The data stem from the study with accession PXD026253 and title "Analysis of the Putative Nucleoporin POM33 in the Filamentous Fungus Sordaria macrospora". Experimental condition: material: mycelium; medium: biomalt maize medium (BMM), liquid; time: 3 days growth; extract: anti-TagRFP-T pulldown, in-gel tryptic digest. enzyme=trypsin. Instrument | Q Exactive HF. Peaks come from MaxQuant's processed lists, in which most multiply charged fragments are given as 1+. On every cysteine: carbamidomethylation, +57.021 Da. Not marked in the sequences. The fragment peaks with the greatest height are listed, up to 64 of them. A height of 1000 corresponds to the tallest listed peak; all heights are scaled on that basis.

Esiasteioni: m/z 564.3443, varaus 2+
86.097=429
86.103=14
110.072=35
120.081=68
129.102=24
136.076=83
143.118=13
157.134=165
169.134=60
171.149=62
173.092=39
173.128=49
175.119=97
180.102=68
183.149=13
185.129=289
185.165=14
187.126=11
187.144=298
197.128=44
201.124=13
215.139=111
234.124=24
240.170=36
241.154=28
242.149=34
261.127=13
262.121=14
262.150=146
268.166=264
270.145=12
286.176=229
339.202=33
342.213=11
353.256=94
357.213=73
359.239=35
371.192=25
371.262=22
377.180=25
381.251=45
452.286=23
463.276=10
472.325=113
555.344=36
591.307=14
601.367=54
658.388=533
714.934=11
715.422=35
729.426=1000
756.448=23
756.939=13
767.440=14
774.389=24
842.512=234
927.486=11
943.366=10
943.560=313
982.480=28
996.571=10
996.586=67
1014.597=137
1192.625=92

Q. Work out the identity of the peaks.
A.
175.119  y(1)+
359.239  y(3)+
472.325  y(4)+
601.367  y(5)+
658.388  y(6)+
729.426  y(7)+
842.512  y(8)+
943.560  y(9)+
1014.597  y(10)+
185.129  b(2)+
286.176  b(3)+
342.213  y(3)-NH3+
463.276  y(9)-H2O++
996.586  y(10)-H2O+
268.166  b(3)-H2O+
381.251  b(4)-H2O+
452.286  b(5)-H2O+
157.134  a(2)+
173.092  int. AT
187.144  int. TI-CO
197.128  int. TI-H2O
215.139  int. TI
242.149  int. IAG
357.213  int. ATIA
371.192  int. IAGE
86.097  immonium L/I

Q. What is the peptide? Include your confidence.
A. {"IATIAGEIALR": "99%"}